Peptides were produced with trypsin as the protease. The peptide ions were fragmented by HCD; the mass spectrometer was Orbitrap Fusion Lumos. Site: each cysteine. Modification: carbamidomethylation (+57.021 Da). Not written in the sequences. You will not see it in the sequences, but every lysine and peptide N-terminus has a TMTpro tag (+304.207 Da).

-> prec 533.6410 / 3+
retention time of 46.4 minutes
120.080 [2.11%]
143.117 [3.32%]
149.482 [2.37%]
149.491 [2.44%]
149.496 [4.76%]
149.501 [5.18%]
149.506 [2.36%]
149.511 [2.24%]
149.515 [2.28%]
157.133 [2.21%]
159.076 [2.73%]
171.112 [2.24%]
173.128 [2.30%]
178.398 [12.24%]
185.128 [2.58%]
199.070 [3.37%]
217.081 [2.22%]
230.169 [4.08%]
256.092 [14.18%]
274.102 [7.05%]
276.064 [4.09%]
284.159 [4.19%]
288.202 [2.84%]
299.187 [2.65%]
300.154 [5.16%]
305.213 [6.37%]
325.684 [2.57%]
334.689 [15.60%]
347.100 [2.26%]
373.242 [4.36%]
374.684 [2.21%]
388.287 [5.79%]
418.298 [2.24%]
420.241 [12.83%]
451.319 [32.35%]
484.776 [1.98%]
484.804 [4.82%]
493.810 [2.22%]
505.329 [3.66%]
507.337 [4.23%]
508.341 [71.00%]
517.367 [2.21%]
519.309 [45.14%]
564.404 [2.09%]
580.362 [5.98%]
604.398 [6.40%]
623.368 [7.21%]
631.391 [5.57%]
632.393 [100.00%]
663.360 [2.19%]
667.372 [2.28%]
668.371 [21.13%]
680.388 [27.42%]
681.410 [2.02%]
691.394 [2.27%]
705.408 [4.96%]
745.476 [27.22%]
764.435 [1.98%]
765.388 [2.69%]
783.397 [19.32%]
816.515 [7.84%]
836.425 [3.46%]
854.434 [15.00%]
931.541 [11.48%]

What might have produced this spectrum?
1) DVIIADCGK - 99%

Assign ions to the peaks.
451.32: y1, 508.34: y2, 668.37: y3, 334.69: y3(2+), 783.40: y4, 854.43: y5, 420.24: b1, 519.31: b2, 632.39: b3, 745.48: b4, 816.52: b5, 931.54: b6, 765.39: y4-H2O, 836.43: y5-H2O, 604.40: a3, 157.13: internal IA-CO, 185.13: internal IA, 276.06: internal DC, 300.15: internal IAD, 347.10: internal ADC, 305.21: tag ion